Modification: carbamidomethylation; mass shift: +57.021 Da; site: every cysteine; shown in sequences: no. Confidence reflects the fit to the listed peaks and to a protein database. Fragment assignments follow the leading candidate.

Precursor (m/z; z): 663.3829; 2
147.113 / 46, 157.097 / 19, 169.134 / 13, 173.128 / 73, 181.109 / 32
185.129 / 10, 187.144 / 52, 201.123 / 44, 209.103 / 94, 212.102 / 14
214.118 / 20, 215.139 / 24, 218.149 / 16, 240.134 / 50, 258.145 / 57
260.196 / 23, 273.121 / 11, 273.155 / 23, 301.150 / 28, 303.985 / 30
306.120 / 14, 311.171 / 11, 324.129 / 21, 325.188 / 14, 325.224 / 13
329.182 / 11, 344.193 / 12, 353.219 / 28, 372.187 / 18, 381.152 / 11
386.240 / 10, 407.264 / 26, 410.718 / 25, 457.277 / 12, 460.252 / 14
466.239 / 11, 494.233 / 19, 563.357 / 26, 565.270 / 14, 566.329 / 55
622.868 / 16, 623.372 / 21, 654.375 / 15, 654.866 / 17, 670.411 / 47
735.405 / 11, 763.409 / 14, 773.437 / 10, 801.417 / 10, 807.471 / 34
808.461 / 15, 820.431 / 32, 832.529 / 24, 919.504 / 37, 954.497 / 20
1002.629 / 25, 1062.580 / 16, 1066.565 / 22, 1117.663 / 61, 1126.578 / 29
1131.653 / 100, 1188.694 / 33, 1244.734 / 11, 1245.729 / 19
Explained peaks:
* 147.113 = y1 +K
* 260.196 = y2 +L
* 407.264 = y3 +F
* 563.357 = y5 +GV
* 832.529 = y8 +AVV
* 1002.629 = y10 +GI
* 1117.663 = y11 +D
* 1188.694 = y12 +A
* 209.103 = b2 +HA
* 324.129 = b3 +D
* 381.152 = b4 +G
* 494.233 = b5 +I
* 565.270 = b6 +A
* 763.409 = b8 +VV
* 820.431 = b9 +G
* 410.718 = b9²⁺
* 919.504 = b10 +V
* 460.252 = b10²⁺
* 1066.565 = b11 +F
* 306.120 = b3-H2O
* 181.109 = a2
* 466.239 = a5
* 654.375 = prec-H2O²⁺
* 654.866 = prec-NH3²⁺
Peptide: HADGIAVVGVFLK
Chance of being right: 99%
Other candidates: nothing close
Modifications: none
Formula: C62H100N16O16
Monoisotopic mass: 1324.7503 Da
Matched intensity: 39%
Cleavages seen: 11 of 12
Protein: Carbonic anhydrase 3 (CA3, Q3SZX4)
Protein positions: 136-148
Taxon: Bos taurus
Observed mass: 1324.751 Da
Order not shown by the fragments: none
Looks chimeric with: GVTIASGGVLPNIHPELLAK (3+, m/z 662.72): b2 157.097, y2 218.149, b3 258.145, y6 670.411, y7 807.471, y10 1131.653, y11 1244.734

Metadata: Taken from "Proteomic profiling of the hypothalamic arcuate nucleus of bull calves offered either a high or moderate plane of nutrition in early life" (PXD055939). Sampled organism(s): Bos taurus. Conditions of this sample: material: hypothalamic arcuate nucleus. Protein digestion was performed with trypsin. Precursors were fragmented using HCD; instrument: Q Exactive HF.